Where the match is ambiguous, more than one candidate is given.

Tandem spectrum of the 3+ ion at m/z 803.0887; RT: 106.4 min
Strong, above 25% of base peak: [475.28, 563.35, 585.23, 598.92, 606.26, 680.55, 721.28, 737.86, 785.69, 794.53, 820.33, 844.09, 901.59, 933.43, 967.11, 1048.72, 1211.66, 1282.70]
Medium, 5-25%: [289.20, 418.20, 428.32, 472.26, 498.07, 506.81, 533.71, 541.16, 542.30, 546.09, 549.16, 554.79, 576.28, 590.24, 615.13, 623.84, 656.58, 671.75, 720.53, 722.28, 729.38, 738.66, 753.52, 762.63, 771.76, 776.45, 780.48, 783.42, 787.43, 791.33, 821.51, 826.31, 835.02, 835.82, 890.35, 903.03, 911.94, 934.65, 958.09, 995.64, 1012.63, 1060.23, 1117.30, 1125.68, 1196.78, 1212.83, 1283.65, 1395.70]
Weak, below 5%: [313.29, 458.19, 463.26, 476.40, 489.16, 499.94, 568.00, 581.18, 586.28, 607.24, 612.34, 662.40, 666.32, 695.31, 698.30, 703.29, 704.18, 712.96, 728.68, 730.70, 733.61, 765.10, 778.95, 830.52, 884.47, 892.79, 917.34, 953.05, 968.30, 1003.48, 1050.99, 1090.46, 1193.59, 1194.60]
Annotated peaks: {"y2": 289.20, "y3": 418.20, "y4": 475.28, "y4 M+1": 476.40, "b7^2": 506.81, "b8^2": 563.35, "b3": 585.23, "b3 M+1": 586.28, "b9^2": 598.92, "y5": 606.26, "y5 M+1": 607.24, "b10^2": 680.55, "y12^2": 698.30, "y6-H2O": 703.29, "y6": 721.28, "y6 M+1": 722.28, "b11-NH3^2 or b11-H2O^2": 729.38, "b11^2": 737.86, "y13^2": 762.63, "b5": 783.42, "b12-H2O^2": 785.69, "b12^2": 794.53, "y7": 820.33, "y7 M+1": 821.51, "b13-H2O^2": 835.02, "b13^2": 844.09, "b6": 884.47, "b14^2": 901.59, "y16^2": 911.94, "y8": 933.43, "b15-H2O^2": 958.09, "b15^2": 967.11, "b16^2 or b7-NH3": 995.64, "b7": 1012.63, "b17^2": 1060.23, "y17^2": 1090.46, "b18^2": 1117.30, "b8": 1125.68, "b9": 1196.78, "y10": 1211.66, "y10 M+1": 1212.83, "y11": 1282.70, "y11 M+1": 1283.65, "y12": 1395.70}
Proposed peptides:
#1 INK(tmt)PTTQIAYDLVDMGENR, 0.99
Molecular formula: C101[13C]4H172N27[15N]O34S
Theoretical neutral mass: 2406.2416 Da
Share of listed intensity explained: 73%
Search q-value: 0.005
Protein: Cobalamin synthesis protein P47K (PAPYR_6463, A0ABQ8UME8)
Residues: 971-989
Taxon: Paratrimastix pyriformis
Precursor neutral mass: 2406.244 Da

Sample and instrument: The sample was taken from Paratrimastix pyriformis. Conditions of this sample: material: cells; tmt channels: differential centrifugation subcellular fractions (LOPIT). The sample was digested using trypsin. Fragmentation by CID; spectra measured on Orbitrap Fusion. Low-resolution MS/MS; allow 0.5 m/z on fragment masses.